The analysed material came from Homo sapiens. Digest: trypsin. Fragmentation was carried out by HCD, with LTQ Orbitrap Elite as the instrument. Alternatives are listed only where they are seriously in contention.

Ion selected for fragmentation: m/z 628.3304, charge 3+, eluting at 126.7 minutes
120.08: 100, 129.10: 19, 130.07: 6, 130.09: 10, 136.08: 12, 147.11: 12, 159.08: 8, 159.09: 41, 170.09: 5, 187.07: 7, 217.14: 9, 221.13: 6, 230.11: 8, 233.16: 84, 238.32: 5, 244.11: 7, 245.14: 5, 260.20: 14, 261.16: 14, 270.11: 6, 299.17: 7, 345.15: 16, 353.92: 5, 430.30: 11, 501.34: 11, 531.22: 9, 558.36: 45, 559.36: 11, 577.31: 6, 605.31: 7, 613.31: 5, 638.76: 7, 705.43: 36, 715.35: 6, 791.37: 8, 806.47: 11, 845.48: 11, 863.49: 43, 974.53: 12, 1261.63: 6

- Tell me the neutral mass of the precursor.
  The m/z less the proton mass (1.00728), all multiplied by 3, is 1881.969 Da.

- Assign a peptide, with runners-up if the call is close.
  FITGWGETQGTFGAGLLK, 99%

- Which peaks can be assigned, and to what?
  F immonium: 120.08
y1-H2O+: 129.10
y1-NH3+: 130.09
y1+: 147.11
internal TG: 159.08
W immonium: 159.09
internal GE: 187.07
internal TQ: 230.11
a2+: 233.16
internal GW: 244.11
y2+: 260.20
b2+: 261.16
internal GAGL: 299.17
internal TGW: 345.15
y4+: 430.30
y5+: 501.34
y6+: 558.36
b5+: 605.31
y7+: 705.43
b7+: 791.37
y8+: 806.47
y9-H2O+: 845.48
y9+: 863.49
y10-NH3+: 974.53
y13-NH3+: 1261.63